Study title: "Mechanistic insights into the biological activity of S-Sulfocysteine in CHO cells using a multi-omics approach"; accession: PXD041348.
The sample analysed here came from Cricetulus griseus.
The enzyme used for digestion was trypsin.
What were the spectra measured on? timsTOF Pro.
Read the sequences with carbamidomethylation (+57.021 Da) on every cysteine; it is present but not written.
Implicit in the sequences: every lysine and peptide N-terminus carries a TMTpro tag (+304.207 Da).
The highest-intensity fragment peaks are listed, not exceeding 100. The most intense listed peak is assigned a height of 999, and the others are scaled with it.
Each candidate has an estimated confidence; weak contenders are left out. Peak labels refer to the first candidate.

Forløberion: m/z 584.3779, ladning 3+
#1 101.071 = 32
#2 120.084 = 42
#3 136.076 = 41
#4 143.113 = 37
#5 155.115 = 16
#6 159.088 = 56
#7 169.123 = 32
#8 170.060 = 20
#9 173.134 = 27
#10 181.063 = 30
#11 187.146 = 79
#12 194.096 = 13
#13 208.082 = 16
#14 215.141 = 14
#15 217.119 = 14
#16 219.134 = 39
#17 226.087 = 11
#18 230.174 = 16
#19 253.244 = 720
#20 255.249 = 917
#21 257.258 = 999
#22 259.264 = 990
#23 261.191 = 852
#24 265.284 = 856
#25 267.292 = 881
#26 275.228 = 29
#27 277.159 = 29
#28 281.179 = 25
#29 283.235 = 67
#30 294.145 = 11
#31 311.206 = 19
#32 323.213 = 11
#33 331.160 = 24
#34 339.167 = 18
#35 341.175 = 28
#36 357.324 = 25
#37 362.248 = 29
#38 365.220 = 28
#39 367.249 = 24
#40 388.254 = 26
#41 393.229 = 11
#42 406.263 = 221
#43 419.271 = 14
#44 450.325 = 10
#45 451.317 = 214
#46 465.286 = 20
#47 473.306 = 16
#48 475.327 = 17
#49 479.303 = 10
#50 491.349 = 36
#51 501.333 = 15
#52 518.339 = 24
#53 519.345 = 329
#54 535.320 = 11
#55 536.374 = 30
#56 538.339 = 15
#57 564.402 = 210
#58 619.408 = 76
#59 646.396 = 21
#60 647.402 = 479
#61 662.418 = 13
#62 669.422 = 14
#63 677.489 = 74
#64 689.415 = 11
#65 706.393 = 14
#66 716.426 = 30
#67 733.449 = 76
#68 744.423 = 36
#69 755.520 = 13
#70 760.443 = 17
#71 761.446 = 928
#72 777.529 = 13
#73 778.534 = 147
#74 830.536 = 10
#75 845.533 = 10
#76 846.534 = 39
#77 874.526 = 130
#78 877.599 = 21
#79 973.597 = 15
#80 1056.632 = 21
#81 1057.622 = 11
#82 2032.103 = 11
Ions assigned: 451.317 y1+, 564.402 y2+, 677.489 y3+, 778.534 y4+, 877.599 y5+, 406.263 b1+, 519.345 b2+, 647.402 b3+, 761.446 b4+, 874.526 b5+, 973.597 b6+, 501.333 b2-H2O+, 744.423 b4-NH3+, 1056.632 b7-H2O+, 1057.622 b7-NH3+, 491.349 a2+, 619.408 a3+, 733.449 a4+, 846.534 a5+, 101.071 imm Q
Top candidate: TLQNIVTLLK
How sure: 99%
Competing matches: nothing close
Mods: only the fixed ones
Elemental formula: C68[13C]14H145N15[15N]4O21
Precursor error: -5.4 ppm
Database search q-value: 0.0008
Observed mass: 1750.112 Da
Residues whose order the peaks leave open: none